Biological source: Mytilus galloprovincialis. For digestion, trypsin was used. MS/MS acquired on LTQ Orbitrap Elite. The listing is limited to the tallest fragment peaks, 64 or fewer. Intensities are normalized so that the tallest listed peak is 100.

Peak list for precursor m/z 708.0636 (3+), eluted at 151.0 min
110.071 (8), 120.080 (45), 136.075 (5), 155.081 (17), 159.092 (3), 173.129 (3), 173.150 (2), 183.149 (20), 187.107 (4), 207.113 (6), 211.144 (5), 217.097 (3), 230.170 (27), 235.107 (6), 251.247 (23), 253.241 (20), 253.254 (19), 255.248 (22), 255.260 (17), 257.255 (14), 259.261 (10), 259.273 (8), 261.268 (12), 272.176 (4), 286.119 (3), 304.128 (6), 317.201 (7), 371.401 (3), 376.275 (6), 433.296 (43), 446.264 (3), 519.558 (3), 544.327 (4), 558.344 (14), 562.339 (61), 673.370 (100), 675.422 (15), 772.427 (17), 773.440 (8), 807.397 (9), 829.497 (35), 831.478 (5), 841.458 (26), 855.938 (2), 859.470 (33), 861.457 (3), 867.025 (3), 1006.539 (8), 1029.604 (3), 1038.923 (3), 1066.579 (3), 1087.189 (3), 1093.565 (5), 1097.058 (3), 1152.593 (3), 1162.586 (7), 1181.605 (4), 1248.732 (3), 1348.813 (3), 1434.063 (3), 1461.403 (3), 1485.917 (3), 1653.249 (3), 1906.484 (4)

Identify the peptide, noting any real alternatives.
[+229.1629]-SQLDVSFSSLGPIEGK[+229.1629]
Confidence in the match: 99%

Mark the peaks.
ion	m/z
y1	376.275
y2	433.296
y3	562.339
y4	675.422
y6	829.497
y8	1029.604
b1	317.201
b3	558.344
b4	673.370
b6	859.470
b7	1006.539
b8	1093.565
y3-H2O	544.327
b6-H2O	841.458
b9-H2O	1162.586
a6	831.478
internal GP	155.081
internal PI-CO	183.149
internal VS	187.107
internal SF-CO	207.113
internal PI	211.144
internal SF-H2O	217.097
internal SF	235.107
F immonium	120.080
intact tag	230.170